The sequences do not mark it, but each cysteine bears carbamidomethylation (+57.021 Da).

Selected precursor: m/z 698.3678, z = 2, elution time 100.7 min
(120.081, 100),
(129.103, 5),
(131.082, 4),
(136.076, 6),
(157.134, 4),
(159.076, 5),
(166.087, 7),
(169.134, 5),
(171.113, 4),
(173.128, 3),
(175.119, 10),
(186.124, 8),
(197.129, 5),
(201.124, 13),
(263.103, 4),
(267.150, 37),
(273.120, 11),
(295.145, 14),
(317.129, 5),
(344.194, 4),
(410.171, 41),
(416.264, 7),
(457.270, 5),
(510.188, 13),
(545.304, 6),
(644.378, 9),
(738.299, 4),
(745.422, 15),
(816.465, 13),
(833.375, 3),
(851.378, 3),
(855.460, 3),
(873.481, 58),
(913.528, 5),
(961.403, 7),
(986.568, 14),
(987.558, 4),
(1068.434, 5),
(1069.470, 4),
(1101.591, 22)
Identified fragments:
175.119: y1
416.264: y4
545.304: y5
644.378: y6
745.422: y7
816.465: y8
873.481: y9
986.568: y10
1101.591: y11
295.145: b2
410.171: b3
855.460: y9-18
267.150: a2
171.113: int. IG
173.128: int. TV-28
201.124: int. TV
263.103: int. FD
120.081: imm. F
Potential peptides: {"FFDIGATVEAAVR": "99%"}
Molecular formula: C64H98N16O19
Theoretical neutral mass: 1394.7194 Da
Error: +1.2 ppm
Share of listed intensity explained: 75%
Backbone bonds with an ion: 9 of 12
Neutral mass: 1394.721 Da
Order not fixed by the main ion series: A10-V12

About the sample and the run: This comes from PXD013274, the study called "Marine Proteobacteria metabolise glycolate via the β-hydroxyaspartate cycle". Derived from Paracoccus denitrificans PD1222. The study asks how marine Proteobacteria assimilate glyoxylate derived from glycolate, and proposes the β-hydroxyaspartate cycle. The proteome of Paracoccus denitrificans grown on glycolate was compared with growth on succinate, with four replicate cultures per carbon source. Sample details: strain: PD1222; material: cells; time: mid-exponential phase; extract: SDS lysate, tryptic peptides (SP3). Enzyme used for proteolysis: trypsin. Instrument = Q Exactive.